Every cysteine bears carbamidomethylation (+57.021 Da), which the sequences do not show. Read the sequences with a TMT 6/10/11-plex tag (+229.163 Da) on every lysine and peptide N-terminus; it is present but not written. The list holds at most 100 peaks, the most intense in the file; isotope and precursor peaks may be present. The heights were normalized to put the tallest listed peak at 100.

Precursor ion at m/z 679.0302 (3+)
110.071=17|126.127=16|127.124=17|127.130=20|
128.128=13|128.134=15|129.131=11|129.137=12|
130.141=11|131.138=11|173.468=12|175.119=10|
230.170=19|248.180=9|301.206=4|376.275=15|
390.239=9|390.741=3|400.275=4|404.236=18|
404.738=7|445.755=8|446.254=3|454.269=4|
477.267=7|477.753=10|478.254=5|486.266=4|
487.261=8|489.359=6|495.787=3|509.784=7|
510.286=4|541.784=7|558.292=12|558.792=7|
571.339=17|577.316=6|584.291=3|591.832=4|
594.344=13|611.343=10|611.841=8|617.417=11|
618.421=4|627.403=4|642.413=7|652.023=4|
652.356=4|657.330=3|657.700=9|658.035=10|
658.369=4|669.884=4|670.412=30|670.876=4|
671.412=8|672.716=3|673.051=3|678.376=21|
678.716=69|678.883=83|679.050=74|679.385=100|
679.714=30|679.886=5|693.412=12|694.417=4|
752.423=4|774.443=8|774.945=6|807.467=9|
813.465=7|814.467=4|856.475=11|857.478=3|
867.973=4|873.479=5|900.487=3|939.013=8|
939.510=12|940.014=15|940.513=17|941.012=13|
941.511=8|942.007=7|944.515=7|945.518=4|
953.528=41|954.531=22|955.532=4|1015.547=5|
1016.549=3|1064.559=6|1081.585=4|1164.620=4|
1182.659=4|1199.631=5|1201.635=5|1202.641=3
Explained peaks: 376.275 [y1]; 594.344 [y2]; 693.412 [y3]; 856.475 [y4]; 953.528 [y5]; 477.267 [y5++]; 1081.585 [y6]; 571.339 [b3]; 670.412 [b4]; 807.467 [b5]; 404.236 [b5++]; 477.753 [b6++]; 541.784 [b7++]; 577.316 [y2-NH3]; 1164.620 [y7-CH4SO]; 642.413 [a4]; 657.700 [precursor-CH4SO+++]; 110.071 [imm H]; 230.170 [tag ion]; 126.127 [reporter]; 127.124 [reporter]; 127.130 [reporter]; 128.128 [reporter]; 128.134 [reporter]; 129.131 [reporter]; 129.137 [reporter]; 130.141 [reporter]; 131.138 [reporter]; 404.738 [b5++ iso1]; 478.254 [b6++ iso1]; 658.035 [precursor-CH4SO+++ iso1]; 658.369 [precursor-CH4SO+++ iso2]; 671.412 [b4 iso1]; 694.417 [y3 iso1]; 857.478 [y4 iso1]; 954.531 [y5 iso1]; 955.532 [y5 iso2]
Top candidate: NLNVHM(+15.99)QPYVW(+31.99)K [0.90]
Modified residues: oxidation on M6 and dioxidation on W11
Molecular formula: C87[13C]8H145N21[15N]2O24S
Precursor mass error: -3.7 ppm
Matched intensity: 38%
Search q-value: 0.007
Protein: Small ribosomal subunit protein uS2 (RPS0, G0RYF9)
Species: Chaetomium thermophilum
Precursor neutral mass: 2034.069 Da
Stretches of unproven order: N1-N3

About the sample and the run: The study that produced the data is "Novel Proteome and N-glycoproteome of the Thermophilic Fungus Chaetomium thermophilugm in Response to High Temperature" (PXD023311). The specimen is from Thermochaetoides thermophila. Proteolysis: trypsin. Mass spectrometer Q Exactive Plus, fragmentation HCD.